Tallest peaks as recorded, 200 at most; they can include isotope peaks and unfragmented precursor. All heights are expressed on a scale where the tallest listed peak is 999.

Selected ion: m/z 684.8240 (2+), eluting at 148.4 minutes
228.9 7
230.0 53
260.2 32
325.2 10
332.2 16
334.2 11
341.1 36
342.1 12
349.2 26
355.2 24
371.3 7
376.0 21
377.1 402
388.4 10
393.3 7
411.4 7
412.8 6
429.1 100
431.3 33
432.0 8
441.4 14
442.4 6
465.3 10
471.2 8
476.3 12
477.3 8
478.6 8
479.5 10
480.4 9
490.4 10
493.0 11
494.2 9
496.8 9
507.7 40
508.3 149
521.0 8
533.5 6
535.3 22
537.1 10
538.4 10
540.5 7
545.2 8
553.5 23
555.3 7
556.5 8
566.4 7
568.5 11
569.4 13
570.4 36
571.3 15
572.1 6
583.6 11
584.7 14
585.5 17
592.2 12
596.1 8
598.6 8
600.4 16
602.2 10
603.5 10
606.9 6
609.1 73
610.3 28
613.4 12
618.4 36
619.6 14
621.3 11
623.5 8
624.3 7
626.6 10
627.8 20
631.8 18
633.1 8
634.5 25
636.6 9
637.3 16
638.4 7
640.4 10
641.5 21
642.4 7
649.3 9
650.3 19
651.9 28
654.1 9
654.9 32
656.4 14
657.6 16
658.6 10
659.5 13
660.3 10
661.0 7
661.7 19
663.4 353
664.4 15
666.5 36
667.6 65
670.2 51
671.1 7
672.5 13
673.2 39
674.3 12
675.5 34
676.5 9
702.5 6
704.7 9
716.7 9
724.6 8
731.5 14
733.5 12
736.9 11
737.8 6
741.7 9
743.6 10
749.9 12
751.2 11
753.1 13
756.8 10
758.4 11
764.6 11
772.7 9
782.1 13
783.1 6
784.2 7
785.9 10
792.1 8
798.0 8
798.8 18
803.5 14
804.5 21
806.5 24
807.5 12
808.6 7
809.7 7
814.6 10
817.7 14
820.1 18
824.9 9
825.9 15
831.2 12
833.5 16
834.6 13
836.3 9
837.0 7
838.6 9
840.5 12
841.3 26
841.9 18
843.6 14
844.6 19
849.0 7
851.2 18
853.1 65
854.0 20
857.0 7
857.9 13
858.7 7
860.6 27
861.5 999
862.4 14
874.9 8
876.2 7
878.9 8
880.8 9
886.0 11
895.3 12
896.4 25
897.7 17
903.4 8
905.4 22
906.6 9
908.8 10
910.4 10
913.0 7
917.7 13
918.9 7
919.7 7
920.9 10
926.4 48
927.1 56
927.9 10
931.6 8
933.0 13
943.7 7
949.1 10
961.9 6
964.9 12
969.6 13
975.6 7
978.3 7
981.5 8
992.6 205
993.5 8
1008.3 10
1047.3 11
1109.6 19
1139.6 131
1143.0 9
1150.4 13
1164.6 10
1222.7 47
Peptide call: [+43.0058]-WFMPNDFQLK (prob. 90%)
Chemical formula: C65H89N15O16S
Error: +0.1 ppm
Share of listed intensity explained: 42%
Cleavages seen: 6 of 9
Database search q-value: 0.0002
From protein: Uncharacterized protein YndB (yndB, O31806)
Protein's organism: Bacillus subtilis
Labelled peaks:
260.2  y2
535.3  y4
861.5  y7
431.3  y7(2+)
992.6  y8
1139.6  y9
570.4  y9(2+)
230.0  b1
377.1  b2
508.3  b3
1222.7  b9
349.2  a2
806.5  a6
862.4  y7 iso1
993.5  y8 iso1

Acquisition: The biological material was derived from Bacillus subtilis subsp. subtilis str. 168. Sample conditions: strain: 168 trp+; material: cells; extract: Lys-C digest; method: LTQ Orbitrap Elite, CID. Fragmentation method: CID. Fragment m/z values are accurate only to about 0.5.